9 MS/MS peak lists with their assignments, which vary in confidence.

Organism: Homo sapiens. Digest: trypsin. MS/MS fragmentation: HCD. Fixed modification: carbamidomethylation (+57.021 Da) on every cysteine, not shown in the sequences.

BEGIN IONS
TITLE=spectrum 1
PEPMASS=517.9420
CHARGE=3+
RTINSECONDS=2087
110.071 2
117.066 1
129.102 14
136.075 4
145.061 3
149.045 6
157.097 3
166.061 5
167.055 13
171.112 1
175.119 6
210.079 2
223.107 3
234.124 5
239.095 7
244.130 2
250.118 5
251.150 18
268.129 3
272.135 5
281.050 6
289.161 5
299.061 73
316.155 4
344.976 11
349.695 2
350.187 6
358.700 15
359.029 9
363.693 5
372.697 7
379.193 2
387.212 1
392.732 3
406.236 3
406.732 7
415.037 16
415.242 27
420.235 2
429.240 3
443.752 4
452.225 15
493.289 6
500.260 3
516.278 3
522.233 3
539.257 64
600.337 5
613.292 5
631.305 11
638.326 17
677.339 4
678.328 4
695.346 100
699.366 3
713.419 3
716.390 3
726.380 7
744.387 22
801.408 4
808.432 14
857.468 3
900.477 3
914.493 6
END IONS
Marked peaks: 695.346 y6, 539.257 y4, 744.387 b7, 638.326 y5, 452.225 y3, 129.102 int. GV-CO, 808.432 y7, 631.305 b6, 372.697 b7 2+, 726.380 b7-H2O, 175.119 y1, 914.493 b9, 613.292 b6-H2O, 272.135 y2-NH3, 289.161 y2, 363.693 b7-H2O 2+, 316.155 b6 2+, 136.075 imm(Y), 677.339 y6-H2O, 716.390 a7, 857.468 b8, 429.240 b8 2+, 516.278 b5, 522.233 y4-NH3, 157.097 int. GV, 145.061 b2, 244.130 int. KD, 420.235 b8-H2O 2+, 171.112 int. LG, 117.066 a2
Leading candidate: GSKKDDILGVSYNR (0.99)
Protein match: Fermitin family homolog 1 (FERMT1, Q9BQL6) | Organism: Homo sapiens | Order not shown by the fragments: G1-S2, K3-D5

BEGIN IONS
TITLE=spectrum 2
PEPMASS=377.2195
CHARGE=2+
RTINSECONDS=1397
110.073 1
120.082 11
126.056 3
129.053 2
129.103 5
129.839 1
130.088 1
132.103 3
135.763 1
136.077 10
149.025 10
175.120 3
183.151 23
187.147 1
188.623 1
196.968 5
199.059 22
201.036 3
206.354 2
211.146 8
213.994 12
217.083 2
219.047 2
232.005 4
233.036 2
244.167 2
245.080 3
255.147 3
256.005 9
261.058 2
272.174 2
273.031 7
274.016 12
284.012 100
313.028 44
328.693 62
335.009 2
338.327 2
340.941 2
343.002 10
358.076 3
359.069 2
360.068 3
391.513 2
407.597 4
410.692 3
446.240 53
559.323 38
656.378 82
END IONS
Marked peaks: 656.378 y6, 328.693 y6 2+, 446.240 y4, 559.323 y5, 183.151 int. PI-CO, 211.146 int. PI, 175.120 y1, 255.147 y2-NH3, 272.174 y2
Leading candidate: PPISSPR (0.98)
Protein match: Rab11 family-interacting protein 1 (RAB11FIP1, Q6WKZ4) | Organism: Homo sapiens | Order not shown by the fragments: none

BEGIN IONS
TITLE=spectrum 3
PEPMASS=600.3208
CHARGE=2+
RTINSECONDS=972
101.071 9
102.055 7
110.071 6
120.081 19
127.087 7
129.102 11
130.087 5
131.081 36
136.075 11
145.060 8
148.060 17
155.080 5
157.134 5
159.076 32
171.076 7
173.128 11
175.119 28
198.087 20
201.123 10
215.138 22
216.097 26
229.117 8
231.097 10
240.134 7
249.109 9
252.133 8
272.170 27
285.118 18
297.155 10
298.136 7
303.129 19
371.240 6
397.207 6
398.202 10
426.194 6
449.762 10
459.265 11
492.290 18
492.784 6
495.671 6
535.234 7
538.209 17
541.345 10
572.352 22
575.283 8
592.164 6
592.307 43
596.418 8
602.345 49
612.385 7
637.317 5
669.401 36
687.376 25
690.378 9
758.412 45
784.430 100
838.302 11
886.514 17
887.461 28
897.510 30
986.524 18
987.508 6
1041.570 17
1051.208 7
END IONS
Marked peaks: 784.430 y8, 131.081 a2, 669.401 y7, 159.076 b2, 897.510 y9, 175.119 y1, 272.170 y2, 216.097 b3, 198.087 b3-H2O, 303.129 b4, 285.118 b4-H2O, 1041.570 y11, 173.128 int. SL-CO, 201.123 int. SL, 541.345 y5, 398.202 b5-H2O, 229.117 int. LN[Deamidated], 145.060 int. GS, 612.385 y6, 492.784 y10 2+, 371.240 y3
Leading candidate: SAGSLN[Deamidated]GAGLVPR (0.99)
Protein match: [Pyruvate dehydrogenase (acetyl-transferring)] kinase isozyme 4, mitochondrial (PDK4, Q16654) | Organism: Homo sapiens | Order not shown by the fragments: S1-A2, G9-L10

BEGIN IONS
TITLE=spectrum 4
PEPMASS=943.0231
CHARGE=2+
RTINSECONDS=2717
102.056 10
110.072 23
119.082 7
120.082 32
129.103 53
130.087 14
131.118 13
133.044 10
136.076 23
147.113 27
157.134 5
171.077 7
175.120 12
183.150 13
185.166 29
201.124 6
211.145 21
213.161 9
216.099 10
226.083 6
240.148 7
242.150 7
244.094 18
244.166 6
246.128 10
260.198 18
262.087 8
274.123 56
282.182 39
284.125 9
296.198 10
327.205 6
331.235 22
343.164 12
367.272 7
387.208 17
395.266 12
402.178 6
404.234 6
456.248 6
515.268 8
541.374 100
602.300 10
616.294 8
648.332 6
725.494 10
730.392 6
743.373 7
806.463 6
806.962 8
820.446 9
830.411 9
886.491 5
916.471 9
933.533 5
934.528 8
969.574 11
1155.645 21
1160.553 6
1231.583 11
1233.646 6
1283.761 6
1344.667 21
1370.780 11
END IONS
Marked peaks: 541.374 y5, 274.123 b2, 129.103 y1-H2O, 282.182 int. AIP, 147.113 y1, 331.235 y3, 211.145 int. IP, 1155.645 y10, 1344.667 b11, 260.198 y2, 387.208 b3, 130.087 y1-NH3, 183.150 int. IP-CO, 395.266 int. AIPL, 969.574 y9, 1370.780 y12, 1231.583 b10, 216.099 int. QS, 725.494 y7, 246.128 a2, 102.056 imm(E), 602.300 b5, 133.044 imm(C(cam)), 916.471 b7, 515.268 b4, 806.962 y14 2+ isotope, 616.294 b10 2+, 242.150 int. IQ, 730.392 b6, 806.463 y14 2+, 1160.553 b9
Leading candidate: LCIQSKWEDAIPLALK (0.99)
Protein match: Leukotriene A-4 hydrolase (LTA4H, P09960) | Organism: Homo sapiens | Order not shown by the fragments: L1-C2, E8-D9, P12-L13

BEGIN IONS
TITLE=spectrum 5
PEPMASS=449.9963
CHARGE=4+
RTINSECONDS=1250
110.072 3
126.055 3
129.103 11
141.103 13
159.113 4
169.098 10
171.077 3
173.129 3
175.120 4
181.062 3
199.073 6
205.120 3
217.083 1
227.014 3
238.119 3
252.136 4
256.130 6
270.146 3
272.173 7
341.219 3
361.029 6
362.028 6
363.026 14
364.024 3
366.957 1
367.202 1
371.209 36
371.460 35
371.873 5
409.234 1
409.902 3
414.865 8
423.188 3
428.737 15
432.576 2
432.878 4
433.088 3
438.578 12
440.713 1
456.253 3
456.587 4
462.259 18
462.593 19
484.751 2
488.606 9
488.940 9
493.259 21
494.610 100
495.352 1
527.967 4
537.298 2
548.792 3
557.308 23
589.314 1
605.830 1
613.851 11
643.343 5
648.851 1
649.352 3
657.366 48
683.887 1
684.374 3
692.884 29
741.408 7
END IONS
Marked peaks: 494.610 y13 3+, 657.366 y11 2+, 371.209 y13 4+, 371.460 y13 4+ isotope, 692.884 y12 2+, 557.308 y9 2+, 493.259 y8 2+, 462.593 y12 3+ isotope, 462.259 y12 3+, 428.737 y7 2+, 141.103 int. PA-CO, 438.578 y11 3+, 613.851 y10 2+, 169.098 int. PA, 272.173 y2, 741.408 y13 2+, 256.130 int. PAS, 199.073 b2-H2O, 643.343 y5, 371.873 y9 3+, 175.120 y1, 205.120 y3 2+, 548.792 y9-NH3 2+, 110.072 imm(H), 684.374 y12-NH3 2+, 238.119 int. PAS-H2O, 484.751 y8-NH3 2+, 648.851 y11-NH3 2+, 409.234 y3, 217.083 b2
Leading candidate: ESVPASLKEGRPHHPR (0.99)
Protein match: Centrosomal protein of 72 kDa (CEP72, Q9P209) | Organism: Homo sapiens | Order not shown by the fragments: E1-S2, G10-R11, P12-H13

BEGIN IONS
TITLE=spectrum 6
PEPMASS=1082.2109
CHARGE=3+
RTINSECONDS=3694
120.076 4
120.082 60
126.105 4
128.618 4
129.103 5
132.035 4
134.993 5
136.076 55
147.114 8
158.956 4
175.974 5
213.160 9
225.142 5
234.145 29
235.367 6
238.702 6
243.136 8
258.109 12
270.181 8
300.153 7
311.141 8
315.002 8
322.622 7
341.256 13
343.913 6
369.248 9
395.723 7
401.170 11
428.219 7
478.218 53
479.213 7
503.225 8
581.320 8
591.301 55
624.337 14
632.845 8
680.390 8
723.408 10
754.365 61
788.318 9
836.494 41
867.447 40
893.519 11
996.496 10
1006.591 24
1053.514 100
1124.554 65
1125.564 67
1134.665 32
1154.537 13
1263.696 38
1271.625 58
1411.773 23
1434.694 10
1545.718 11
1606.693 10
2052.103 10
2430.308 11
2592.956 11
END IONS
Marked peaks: 1053.514 y9, 1125.564 y10 isotope, 1124.554 y10, 754.365 y6, 120.082 imm(F), 1271.625 y11, 591.301 y5, 136.076 imm(Y), 478.218 y4, 836.494 b9, 867.447 y7, 1263.696 b13, 1134.665 b12, 234.145 y2, 1006.591 b11, 341.256 a4, 258.109 int. QE, 893.519 b10, 401.170 int. LDGD, 723.408 b8, 996.496 y8, 1434.694 y12, 213.160 b2, 369.248 b4, 147.114 y1, 311.141 int. YF, 270.181 b3, 243.136 int. EL, 428.219 int. GLQE, 129.103 y1-H2O
Leading candidate: LVGVGPEALGLQEFLDGDYFAGELYLDESK (0.99)
Protein match: Prostamide/prostaglandin F synthase (PRXL2B, Q8TBF2) | Organism: Homo sapiens | Order not shown by the fragments: L1-V2, G5-A8, F14-D18, D27-E28

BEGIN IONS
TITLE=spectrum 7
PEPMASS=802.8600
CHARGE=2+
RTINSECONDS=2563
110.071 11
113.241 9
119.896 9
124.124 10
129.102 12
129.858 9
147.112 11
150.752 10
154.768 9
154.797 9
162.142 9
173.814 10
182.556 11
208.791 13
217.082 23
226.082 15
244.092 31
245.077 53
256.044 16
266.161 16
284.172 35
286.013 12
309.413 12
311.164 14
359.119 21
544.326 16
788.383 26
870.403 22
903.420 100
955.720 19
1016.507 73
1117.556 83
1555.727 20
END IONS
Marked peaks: 903.420 y7, 1117.556 y9, 1016.507 y8, 245.077 b2, 284.172 y2, 244.092 int. Q[Deamidated]N, 217.082 a2, 359.119 b3, 544.326 y4, 266.161 y2-H2O, 129.102 y1-H2O, 147.112 y1, 110.071 imm(H)
Leading candidate: DQ[Deamidated]NETLDEDLFHK (0.65); alternatively DQN[Deamidated]ETLDEDLFHK (0.30)
Protein match: Fermitin family homolog 1 (FERMT1, Q9BQL6) | Organism: Homo sapiens

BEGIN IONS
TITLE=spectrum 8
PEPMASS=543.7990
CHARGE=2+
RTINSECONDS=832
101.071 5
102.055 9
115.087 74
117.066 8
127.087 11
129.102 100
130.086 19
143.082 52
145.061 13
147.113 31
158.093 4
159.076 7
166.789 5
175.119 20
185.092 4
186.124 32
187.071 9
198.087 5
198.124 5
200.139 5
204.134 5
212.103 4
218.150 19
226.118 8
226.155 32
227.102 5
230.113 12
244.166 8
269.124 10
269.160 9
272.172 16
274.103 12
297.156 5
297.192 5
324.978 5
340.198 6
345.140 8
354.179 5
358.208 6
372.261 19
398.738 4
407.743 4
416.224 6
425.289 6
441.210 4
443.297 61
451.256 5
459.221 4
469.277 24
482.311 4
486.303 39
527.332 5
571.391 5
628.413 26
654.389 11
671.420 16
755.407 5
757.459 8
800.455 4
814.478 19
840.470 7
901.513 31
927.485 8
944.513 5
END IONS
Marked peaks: 129.102 y1-H2O, 443.297 y4, 147.113 y1, 901.513 y9, 628.413 y6, 130.086 y1-NH3, 814.478 y8, 218.150 y2, 274.103 int. SGE, 102.055 imm(E), 757.459 y7, 345.140 int. ASGE, 425.289 y4-H2O, 571.391 y5, 297.192 int. PKA, 200.139 y2-H2O, 451.256 y9 2+, 407.743 y8 2+, 158.093 a2, 398.738 y8-H2O 2+
Leading candidate: [Carbamyl]-AASGEGKPKAK (0.99)
Protein match: Histone H1.3 (H1-3, P16402) | Organism: Homo sapiens | Order not shown by the fragments: A1-A2, P8-K9

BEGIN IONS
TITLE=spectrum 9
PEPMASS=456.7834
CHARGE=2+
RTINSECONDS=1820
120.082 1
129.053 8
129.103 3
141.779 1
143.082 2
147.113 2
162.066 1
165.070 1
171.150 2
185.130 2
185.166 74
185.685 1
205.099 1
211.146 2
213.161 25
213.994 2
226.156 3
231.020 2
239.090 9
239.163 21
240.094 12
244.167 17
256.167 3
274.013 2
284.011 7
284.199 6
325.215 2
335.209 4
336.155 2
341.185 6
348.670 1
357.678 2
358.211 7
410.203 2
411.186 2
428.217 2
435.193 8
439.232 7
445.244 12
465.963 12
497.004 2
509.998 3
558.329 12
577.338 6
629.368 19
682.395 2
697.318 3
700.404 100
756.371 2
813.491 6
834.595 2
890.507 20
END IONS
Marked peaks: 700.404 y7, 185.166 a2, 213.161 b2, 629.368 y6, 244.167 y2, 558.329 y5, 445.244 y4, 358.211 y3, 284.199 b3, 813.491 y8, 341.185 y3-NH3, 256.167 int. IAA, 226.156 y2-H2O, 129.103 y1-H2O, 185.130 int. IA, 682.395 y7-H2O, 428.217 y4-NH3, 147.113 y1, 143.082 int. AA
Leading candidate: VIAALSNPK (0.99)
Protein match: Bromodomain adjacent to zinc finger domain protein 2B (BAZ2B, Q9UIF8) | Organism: Homo sapiens | Order not shown by the fragments: none